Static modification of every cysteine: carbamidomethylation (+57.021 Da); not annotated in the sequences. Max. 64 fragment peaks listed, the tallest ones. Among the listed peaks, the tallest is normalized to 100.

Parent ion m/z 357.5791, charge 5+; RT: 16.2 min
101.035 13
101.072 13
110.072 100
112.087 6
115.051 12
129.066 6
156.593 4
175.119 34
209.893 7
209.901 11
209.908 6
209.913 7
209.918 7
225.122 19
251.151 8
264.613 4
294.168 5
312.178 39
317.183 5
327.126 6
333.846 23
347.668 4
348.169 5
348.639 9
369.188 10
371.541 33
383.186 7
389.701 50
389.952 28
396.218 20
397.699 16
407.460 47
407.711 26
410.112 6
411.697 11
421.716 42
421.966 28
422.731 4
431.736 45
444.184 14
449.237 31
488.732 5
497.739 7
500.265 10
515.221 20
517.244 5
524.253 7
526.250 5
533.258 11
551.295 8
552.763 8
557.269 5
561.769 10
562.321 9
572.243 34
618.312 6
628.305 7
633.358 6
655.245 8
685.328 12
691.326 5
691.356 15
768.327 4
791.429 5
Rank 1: (carb)-GGAGRDDLHAGTALHHR - confident, 99%
Mods: carbamylation on the N-terminus; Formula: C72H114N30O24; Explained intensity: 47%; Source protein: POU domain, class 3, transcription factor 3 (POU3F3, P20264); Protein positions: 151-167; Measured neutral mass: 1782.859 Da; Order not shown by the fragments: G2-D7, G11-T12
Assignments: 101.04: b1+ | 101.07: internal GA-CO | 110.07: H immonium | 112.09: R-NH3 immonium | 129.07: internal GA | 156.59: y2++ | 175.12: y1+ | 225.12: y3++ | 251.15: internal LH | 294.17: y2-H2O+ | 312.18: y2+ | 317.18: y5++ | 333.85: y9+++ | 371.54: y10+++ | 396.22: y7++ | 422.73: y8-H2O++ | 431.74: y8++ | 444.18: internal GRDD | 449.24: y3+ | 500.27: y9++ | 562.32: y4+ | 633.36: y5+ | 655.25: b7-NH3+ | 768.33: b8-NH3+ | 791.43: y7+

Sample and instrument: The sample is from Homo sapiens. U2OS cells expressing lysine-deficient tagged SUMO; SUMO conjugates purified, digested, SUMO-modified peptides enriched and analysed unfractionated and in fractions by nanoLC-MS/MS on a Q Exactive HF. Sample conditions: strain: U2OS; material: cells; method: Q Exactive HF; fraction: F3. Digest: trypsin. Spectra were acquired by HCD fragmentation.